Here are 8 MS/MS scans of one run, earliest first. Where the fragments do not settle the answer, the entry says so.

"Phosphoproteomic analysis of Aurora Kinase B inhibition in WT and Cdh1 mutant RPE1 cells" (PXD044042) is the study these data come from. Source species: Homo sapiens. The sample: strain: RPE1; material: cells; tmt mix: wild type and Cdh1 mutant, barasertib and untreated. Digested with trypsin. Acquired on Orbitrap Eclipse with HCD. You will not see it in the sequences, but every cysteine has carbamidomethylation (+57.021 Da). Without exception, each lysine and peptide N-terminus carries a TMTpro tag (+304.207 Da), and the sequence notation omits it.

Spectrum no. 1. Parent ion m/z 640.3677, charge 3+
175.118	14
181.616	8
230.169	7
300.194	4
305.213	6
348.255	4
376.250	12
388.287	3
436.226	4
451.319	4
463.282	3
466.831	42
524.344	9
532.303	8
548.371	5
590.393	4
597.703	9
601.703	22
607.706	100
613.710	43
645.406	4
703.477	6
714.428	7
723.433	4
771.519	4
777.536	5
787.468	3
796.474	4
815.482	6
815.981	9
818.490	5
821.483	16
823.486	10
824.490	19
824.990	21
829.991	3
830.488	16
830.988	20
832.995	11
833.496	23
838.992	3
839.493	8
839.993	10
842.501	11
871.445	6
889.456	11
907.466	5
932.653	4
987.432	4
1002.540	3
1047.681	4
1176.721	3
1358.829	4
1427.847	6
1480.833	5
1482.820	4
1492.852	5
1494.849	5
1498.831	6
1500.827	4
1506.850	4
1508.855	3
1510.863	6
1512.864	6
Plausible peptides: {"DIS[Phospho]ATDLVLRK": 0.45, "DISAT[Phospho]DLVLRK": 0.10, "none of these": 0.45}
Explained peaks under the best match: 451.319 (y1), 932.653 (y5), 466.831 (y5(2+)), 1047.681 (y6), 524.344 (y6(2+)), 987.432 (b6), 590.393 (y2-NH3), 703.477 (y3-NH3), 1482.820 (y10-NH3), 889.456 (b6-H3PO4), 1002.540 (b7-H3PO4), 607.706 (parent-H3PO4(3+)), 305.213 (whole tag)

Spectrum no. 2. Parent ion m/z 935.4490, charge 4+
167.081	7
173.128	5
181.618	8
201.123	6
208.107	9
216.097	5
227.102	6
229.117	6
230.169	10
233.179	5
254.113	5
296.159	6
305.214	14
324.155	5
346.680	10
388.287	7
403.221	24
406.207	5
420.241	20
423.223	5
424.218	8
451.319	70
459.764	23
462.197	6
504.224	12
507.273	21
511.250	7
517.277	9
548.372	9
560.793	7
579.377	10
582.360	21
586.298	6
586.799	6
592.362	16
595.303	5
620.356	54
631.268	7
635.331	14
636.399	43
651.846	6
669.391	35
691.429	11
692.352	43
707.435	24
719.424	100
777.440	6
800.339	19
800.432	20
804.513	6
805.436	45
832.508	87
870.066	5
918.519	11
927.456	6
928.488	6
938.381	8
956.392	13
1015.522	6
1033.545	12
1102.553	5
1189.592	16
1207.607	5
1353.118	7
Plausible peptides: {"DSLVLPPTQSSSDSS[Phospho]PPEVSGPSSSQMSMK via the M+1 peak": 0.30, "DSLVLPPT[Phospho]QSSSDSSPPEVSGPSSSQMSMK via the M+1 peak": 0.15, "DSLVLPPTQSS[Phospho]SDSSPPEVSGPSSSQMSMK via the M+1 peak": 0.10, "DSLVLPPTQS[Phospho]SSDSSPPEVSGPSSSQMSMK via the M+1 peak": 0.10, "none of these": 0.35}
Explained peaks under the best match: 451.319 (y1), 582.360 (y2), 669.391 (y3), 800.432 (y4), 928.488 (y5), 1015.522 (y6), 1102.553 (y7), 1189.592 (y8), 420.241 (b1), 507.273 (b2), 620.356 (b3), 719.424 (b4), 832.508 (b5), 592.362 (a3), 691.429 (a4), 804.513 (a5), 173.128 (internal SL-CO), 201.123 (internal SL), 216.097 (internal QS), 227.102 (internal PE), 229.117 (internal EV), 296.159 (internal PPT), 324.155 (internal PPE), 423.223 (internal PPEV), 424.218 (internal PPTQ), 511.250 (internal PPTQS), 305.214 (whole tag)

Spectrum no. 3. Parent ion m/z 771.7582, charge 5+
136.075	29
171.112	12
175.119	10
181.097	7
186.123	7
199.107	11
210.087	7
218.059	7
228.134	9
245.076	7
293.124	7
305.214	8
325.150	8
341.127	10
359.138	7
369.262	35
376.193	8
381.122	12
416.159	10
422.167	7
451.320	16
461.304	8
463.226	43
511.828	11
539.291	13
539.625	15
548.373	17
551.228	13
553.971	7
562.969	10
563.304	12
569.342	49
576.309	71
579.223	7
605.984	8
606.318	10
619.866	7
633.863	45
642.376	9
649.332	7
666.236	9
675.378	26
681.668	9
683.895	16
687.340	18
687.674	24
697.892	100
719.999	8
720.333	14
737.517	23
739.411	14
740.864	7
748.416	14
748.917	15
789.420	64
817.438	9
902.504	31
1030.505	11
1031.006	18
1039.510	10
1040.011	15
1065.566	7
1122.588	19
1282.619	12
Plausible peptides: {"KPSTDEQTS[Phospho]S[Phospho]AEEDVPTCGYLNVLSNSR via the M+2 peak": 0.50, "KPSTDEQT[Phospho]SS[Phospho]AEEDVPTCGYLNVLSNSR via the M+2 peak": 0.20, "KPSTDEQT[Phospho]S[Phospho]SAEEDVPTCGYLNVLSNSR via the M+2 peak": 0.15, "KPSTDEQTSS[Phospho]AEEDVPT[Phospho]CGYLNVLSNSR via the M+2 peak": 0.05}
Source protein: Actin filament-associated protein 1 (AFAP1, Q8N556) | Organism: Homo sapiens
Explained peaks under the best match: 175.119 (y1), 376.193 (y3), 463.226 (y4), 576.309 (y5), 675.378 (y6), 789.420 (y7), 902.504 (y8), 1065.566 (y9), 1122.588 (y10), 1282.619 (y11), 740.864 (y13(2+)), 737.517 (b1), 369.262 (b1(2+)), 461.304 (b3(2+)), 511.828 (b4(2+)), 569.342 (b5(2+)), 633.863 (b6(2+)), 697.892 (b7(2+)), 748.416 (b8(2+)), 739.411 (b8-H2O(2+)), 171.112 (internal PT-CO), 181.097 (internal PT-H2O), 199.107 (internal PT), 218.059 (internal CG), 228.134 (internal LN), 245.076 (internal DE), 341.127 (internal PTC-H2O), 359.138 (internal PTC), 381.122 (internal CGY), 416.159 (internal PTCG), 579.223 (internal PTCGY), 136.075 (immonium Y), 305.214 (whole tag), 748.917 (b8(2+) isotope)

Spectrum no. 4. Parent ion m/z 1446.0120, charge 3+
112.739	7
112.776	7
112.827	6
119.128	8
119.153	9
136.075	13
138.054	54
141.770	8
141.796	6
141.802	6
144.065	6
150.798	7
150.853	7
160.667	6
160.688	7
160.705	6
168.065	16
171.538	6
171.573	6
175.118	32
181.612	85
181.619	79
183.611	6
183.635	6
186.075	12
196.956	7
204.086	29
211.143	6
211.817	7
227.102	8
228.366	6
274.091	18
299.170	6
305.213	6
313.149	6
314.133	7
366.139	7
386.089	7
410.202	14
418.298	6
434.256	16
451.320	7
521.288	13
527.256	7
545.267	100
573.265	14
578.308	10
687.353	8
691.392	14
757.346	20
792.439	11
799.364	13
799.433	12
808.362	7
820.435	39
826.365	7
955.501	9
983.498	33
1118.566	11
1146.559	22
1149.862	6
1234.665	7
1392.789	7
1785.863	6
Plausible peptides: {"ESGLEYYPPSQYLLPILEQDGIENSRDS[Phospho]PDGPTDR via the M+1 peak": 0.80, "none of these": 0.20}
Explained peaks: 175.118 (y1), 545.267 (y5), 757.346 (y7), 434.256 (b1), 521.288 (b2), 578.308 (b3), 691.392 (b4), 820.435 (b5), 983.498 (b6), 1146.559 (b7), 527.256 (y5-H2O), 826.365 (y8-H3PO4), 799.364 (y15-H3PO4(2+)), 792.439 (a5), 955.501 (a6), 1118.566 (a7), 313.149 (internal PSQ), 314.133 (internal PTD), 410.202 (internal PPSQ), 573.265 (internal PPSQY), 136.075 (immonium Y), 305.213 (whole tag)

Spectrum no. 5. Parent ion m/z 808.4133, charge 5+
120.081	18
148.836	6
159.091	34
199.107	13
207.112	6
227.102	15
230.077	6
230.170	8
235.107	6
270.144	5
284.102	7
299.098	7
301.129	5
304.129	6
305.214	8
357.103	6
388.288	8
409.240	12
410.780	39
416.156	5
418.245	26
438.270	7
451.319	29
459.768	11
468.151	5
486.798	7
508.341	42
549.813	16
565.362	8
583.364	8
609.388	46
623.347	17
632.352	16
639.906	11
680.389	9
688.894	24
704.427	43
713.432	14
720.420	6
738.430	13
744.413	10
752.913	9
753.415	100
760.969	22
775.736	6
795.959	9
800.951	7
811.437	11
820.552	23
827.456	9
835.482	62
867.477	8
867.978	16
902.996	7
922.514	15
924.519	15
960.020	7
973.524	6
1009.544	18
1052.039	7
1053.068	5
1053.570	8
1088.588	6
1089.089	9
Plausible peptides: {"KT[Phospho]PTFLEIWNDSVDGDSFSSLSSPETGK via the M+1 peak": 0.98}
Share of listed intensity explained: 78% | Source protein: Protein prune homolog 2 (PRUNE2, Q8WUY3) | Organism: Homo sapiens
Explained peaks: 451.319 (y1), 508.341 (y2), 609.388 (y3), 738.430 (y4), 835.482 (y5), 418.245 (y5(2+)), 922.514 (y6), 1009.544 (y7), 459.768 (b2(2+)), 632.352 (b5(2+)), 688.894 (b6(2+)), 753.415 (b7(2+)), 902.996 (b9(2+)), 960.020 (b10(2+)), 720.420 (y4-H2O), 409.240 (y5-H2O(2+)), 820.552 (b2-H3PO4), 410.780 (b2-H3PO4(2+)), 549.813 (b4-H2O(2+)), 583.364 (b5-H3PO4(2+)), 623.347 (b5-H2O(2+)), 639.906 (b6-H3PO4(2+)), 704.427 (b7-H3PO4(2+)), 744.413 (b7-H2O(2+)), 760.969 (b8-H3PO4(2+)), 800.951 (b8-H2O(2+)), 1052.039 (b12-H2O(2+)), 199.107 (internal PT), 207.112 (internal SF-CO), 227.102 (internal PE), 230.077 (internal ND), 235.107 (internal SF), 301.129 (internal WN), 416.156 (internal WND), 120.081 (immonium F), 159.091 (immonium W), 305.214 (whole tag)

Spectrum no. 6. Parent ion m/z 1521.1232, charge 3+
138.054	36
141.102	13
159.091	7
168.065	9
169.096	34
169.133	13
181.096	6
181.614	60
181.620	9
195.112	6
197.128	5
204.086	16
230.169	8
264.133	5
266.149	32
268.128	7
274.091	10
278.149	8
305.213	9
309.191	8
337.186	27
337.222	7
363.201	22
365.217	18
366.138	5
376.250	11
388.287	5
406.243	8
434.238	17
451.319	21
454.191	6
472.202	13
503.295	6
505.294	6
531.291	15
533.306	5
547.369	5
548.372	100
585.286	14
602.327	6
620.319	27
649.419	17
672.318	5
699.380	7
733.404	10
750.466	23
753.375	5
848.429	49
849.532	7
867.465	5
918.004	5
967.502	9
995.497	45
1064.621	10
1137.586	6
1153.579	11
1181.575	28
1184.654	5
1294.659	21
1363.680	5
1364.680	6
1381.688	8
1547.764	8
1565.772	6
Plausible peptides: {"AEDLDFWLSTT[Phospho]PPPAPAPAPAPVPSTGELSVNTVTTPK via the M+1 peak": 0.40, "AEDLDFWLSTTPPPAPAPAPAPVPSTGELS[Phospho]VNTVTTPK via the M+1 peak": 0.25, "AEDLDFWLST[Phospho]TPPPAPAPAPAPVPSTGELSVNTVTTPK via the M+1 peak": 0.10, "AEDLDFWLSTTPPPAPAPAPAPVPS[Phospho]TGELSVNTVTTPK via the M+1 peak": 0.05, "none of these": 0.20}
Source protein: Isoform 5 of AP-3 complex subunit delta-1 (AP3D1, O14617-5) | Organism: Homo sapiens
Explained peaks under the best match: 451.319 (y1), 548.372 (y2), 649.419 (y3), 750.466 (y4), 849.532 (y5), 1064.621 (y7), 918.004 (y15(2+)), 376.250 (b1), 505.294 (b2), 620.319 (b3), 733.404 (b4), 848.429 (b5), 995.497 (b6), 1181.575 (b7), 1294.659 (b8), 1381.688 (b9), 1363.680 (b9-H2O), 1565.772 (b11-H3PO4), 967.502 (a6), 1153.579 (a7), 141.102 (internal PA-CO), 169.096 (internal PA), 169.133 (internal PV-CO), 195.112 (internal PP), 197.128 (internal PV), 266.149 (internal PPA), 337.186 (internal PAPA), 363.201 (internal PPPA), 365.217 (internal PAPV), 434.238 (internal PPAPA), 472.202 (internal PSTGE), 531.291 (internal PPPAPA), 533.306 (internal PAPAPV), 585.286 (internal PSTGEL), 159.091 (immonium W), 305.213 (whole tag), 1364.680 (b9-H2O isotope)

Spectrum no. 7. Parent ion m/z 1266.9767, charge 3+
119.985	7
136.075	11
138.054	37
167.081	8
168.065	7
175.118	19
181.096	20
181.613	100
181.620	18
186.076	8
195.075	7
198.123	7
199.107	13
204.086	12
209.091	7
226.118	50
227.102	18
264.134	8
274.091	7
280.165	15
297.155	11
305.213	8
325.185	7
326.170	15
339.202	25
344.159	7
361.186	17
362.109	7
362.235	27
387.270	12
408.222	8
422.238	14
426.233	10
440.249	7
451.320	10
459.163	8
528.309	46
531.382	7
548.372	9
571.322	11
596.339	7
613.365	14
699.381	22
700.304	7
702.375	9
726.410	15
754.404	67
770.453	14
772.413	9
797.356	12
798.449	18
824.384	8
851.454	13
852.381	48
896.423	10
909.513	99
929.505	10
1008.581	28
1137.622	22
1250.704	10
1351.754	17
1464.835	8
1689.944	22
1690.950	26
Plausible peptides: {"GPS[Phospho]PEPPPS[Phospho]PLQVPTYPQLTLEVPQAPEVLR via the M+1 peak": 0.70, "GPS[Phospho]PEPPPSPLQVPT[Phospho]YPQLTLEVPQAPEVLR via the M+1 peak": 0.15, "none of these": 0.15}
Source protein: Nck-associated protein 5-like (NCKAP5L, Q9HCH0) | Organism: Homo sapiens
Explained peaks under the best match: 175.118 (y1), 387.270 (y3), 613.365 (y5), 909.513 (y8), 1008.581 (y9), 1137.622 (y10), 1250.704 (y11), 1351.754 (y12), 1464.835 (y13), 1689.944 (y15), 362.235 (b1), 852.381 (b5), 596.339 (y5-NH3), 528.309 (b3-H3PO4), 754.404 (b5-H3PO4), 851.454 (b6-H3PO4), 824.384 (a5), 181.096 (internal PT-H2O), 198.123 (internal PQ-CO), 199.107 (internal PT), 209.091 (internal PE-H2O), 226.118 (internal PQ), 227.102 (internal PE), 297.155 (internal PQA), 325.185 (internal QVP), 326.170 (internal EVP), 339.202 (internal PLQ), 362.109 (internal PS[Phospho]P), 426.233 (internal QVPT), 440.249 (internal PQLT), 459.163 (internal PPPS[Phospho]), 700.304 (internal PPS[Phospho]PLQ), 136.075 (immonium Y), 305.213 (whole tag), 1690.950 (y15 isotope)

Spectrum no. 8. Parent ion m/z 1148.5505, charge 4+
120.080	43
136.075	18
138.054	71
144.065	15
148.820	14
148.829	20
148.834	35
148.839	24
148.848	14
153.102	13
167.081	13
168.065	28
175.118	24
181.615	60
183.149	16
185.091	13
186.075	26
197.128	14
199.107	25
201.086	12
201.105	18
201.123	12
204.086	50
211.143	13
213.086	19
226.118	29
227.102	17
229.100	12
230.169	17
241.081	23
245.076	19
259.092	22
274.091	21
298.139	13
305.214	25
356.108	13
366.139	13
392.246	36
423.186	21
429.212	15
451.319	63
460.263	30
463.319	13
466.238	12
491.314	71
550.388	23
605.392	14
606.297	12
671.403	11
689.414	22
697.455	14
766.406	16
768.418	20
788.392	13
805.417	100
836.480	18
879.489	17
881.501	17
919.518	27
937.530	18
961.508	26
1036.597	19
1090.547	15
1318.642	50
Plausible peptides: {"SVPTFTVIPEGPRS[Phospho]PS[Phospho]PLMVVDNEEEPMEGVPLEQYR via the M+1 peak": 0.85, "none of these": 0.15}
Share of listed intensity explained: 36% | Source protein: INO80 complex subunit B (INO80B, Q9C086) | Organism: Homo sapiens
Explained peaks: 175.118 (y1), 466.238 (y3), 805.417 (y6), 961.508 (y8), 1090.547 (y9), 1318.642 (y11), 392.246 (b1), 491.314 (b2), 689.414 (b4), 836.480 (b5), 937.530 (b6), 1036.597 (b7), 788.392 (y6-NH3), 671.403 (b4-H2O), 919.518 (b6-H2O), 463.319 (a2), 120.080 (immonium F), 136.075 (immonium Y), 305.214 (whole tag)